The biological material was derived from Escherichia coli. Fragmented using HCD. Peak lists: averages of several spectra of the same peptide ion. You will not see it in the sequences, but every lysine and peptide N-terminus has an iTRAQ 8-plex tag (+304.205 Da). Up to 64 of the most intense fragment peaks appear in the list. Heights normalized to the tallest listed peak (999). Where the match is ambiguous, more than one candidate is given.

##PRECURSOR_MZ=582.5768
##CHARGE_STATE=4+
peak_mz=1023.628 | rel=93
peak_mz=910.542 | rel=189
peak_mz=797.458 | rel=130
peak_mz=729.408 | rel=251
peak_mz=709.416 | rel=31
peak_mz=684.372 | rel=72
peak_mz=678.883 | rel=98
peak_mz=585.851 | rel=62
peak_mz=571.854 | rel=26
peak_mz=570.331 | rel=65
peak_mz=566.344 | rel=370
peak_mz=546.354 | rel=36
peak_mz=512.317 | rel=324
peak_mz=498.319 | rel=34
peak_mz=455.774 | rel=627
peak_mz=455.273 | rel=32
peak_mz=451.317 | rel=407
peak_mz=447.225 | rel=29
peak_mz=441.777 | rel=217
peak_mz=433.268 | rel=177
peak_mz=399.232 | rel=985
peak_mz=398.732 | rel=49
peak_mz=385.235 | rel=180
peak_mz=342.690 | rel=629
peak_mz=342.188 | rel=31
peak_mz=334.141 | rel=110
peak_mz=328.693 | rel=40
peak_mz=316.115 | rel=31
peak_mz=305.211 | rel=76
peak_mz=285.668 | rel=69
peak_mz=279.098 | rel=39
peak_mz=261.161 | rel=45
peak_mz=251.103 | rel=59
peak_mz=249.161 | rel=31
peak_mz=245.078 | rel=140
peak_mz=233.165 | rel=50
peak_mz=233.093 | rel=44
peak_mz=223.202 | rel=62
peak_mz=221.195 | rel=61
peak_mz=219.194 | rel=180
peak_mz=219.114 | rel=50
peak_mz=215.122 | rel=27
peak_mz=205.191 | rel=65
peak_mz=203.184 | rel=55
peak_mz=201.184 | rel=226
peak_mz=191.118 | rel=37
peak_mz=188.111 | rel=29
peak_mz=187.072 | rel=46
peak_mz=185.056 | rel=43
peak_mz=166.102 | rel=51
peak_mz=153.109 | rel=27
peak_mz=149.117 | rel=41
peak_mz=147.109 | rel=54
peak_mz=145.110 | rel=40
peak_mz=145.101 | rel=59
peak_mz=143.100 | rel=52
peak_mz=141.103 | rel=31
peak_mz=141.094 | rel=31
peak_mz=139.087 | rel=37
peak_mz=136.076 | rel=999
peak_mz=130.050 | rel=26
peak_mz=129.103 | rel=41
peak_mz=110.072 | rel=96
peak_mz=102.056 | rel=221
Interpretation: QHNLIIFADEIYDK
Confidence: secure
Modified residues: only the fixed ones
Calculated mass: 2326.2783 Da
Explained intensity: 77%
Cleavages seen: 11 of 13
Protein match: Glutamate-pyruvate aminotransferase AlaA (alaA, P0A959)
Residues: 199-212
Species: Escherichia coli
Interpreted peaks: 136.076 is imm. Y; 399.232 is b4++; 342.690 is b3++; 455.774 is b5++; 451.317 is y1+; 566.344 is y2+; 512.317 is b6++; 729.408 is y3+; 102.056 is imm. E; 910.542 is b5+; 433.268 is b1+; 245.078 is int DE; 797.458 is b4+; 334.141 is int FAD; 678.883 is b9++; 110.072 is imm. H; 1023.628 is b6+; 305.211 is cleaved tag; 684.372 is b3+; 285.668 is b2++; 570.331 is b2+; 585.851 is b7++; 251.103 is int YD-CO; 233.165 is int IF-CO; 219.114 is int FA; 187.072 is int AD; 261.161 is int IF; 279.098 is int YD; 191.118 is int FA-CO; 316.115 is int ADE; 447.225 is int IFAD